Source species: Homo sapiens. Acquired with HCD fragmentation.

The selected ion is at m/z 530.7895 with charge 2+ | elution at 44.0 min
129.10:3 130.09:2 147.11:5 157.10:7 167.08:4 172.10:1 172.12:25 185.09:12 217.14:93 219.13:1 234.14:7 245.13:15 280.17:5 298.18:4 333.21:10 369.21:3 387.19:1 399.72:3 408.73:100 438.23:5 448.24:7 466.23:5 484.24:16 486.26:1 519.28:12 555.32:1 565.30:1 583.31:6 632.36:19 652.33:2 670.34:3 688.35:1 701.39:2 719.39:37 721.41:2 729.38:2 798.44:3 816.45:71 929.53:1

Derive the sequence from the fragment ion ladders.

The neutral mass is 1059.564 Da for the 2+ precursor at m/z 530.7895.

y series, C-terminal residue first, counted from water plus a proton (19.018):
y1 147.11: +128.09 = K
y2 234.14: +87.03 = S
y3 333.21: +99.07 = V
y4 448.24: +115.03 = D
y5 519.28: +71.04 = A
y6 632.36: +113.08 = L/I
y7 719.39: +87.03 = S
y8 816.45: +97.06 = P
y9 929.53: +113.08 = L/I
From the final y ion to the full peptide (MH+): 131.04 = M

So the match is MLPSLADVSK, and its mass works out to 1059.563 Da. The steps do not tell L from I, so the letters chosen there are not shown by the ladders.

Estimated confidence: 0.99
Identified fragments: {"129.10": "y1-H2O", "130.09": "y1-NH3", "147.11": "y1", "157.10": "int. PS-CO", "167.08": "int. PS-H2O", "185.09": "int. PS", "217.14": "a2", "234.14": "y2", "245.13": "b2", "280.17": "int. LPS-H2O", "298.18": "int. LPS", "333.21": "y3", "369.21": "int. PSLA", "387.19": "int. SLAD", "399.72": "y8-H2O^2+", "408.73": "y8^2+", "448.24": "y4", "484.24": "int. PSLAD", "519.28": "y5", "583.31": "int. PSLADV", "632.36": "y6", "701.39": "y7-H2O", "719.39": "y7", "798.44": "y8-H2O", "816.45": "y8", "929.53": "y9"}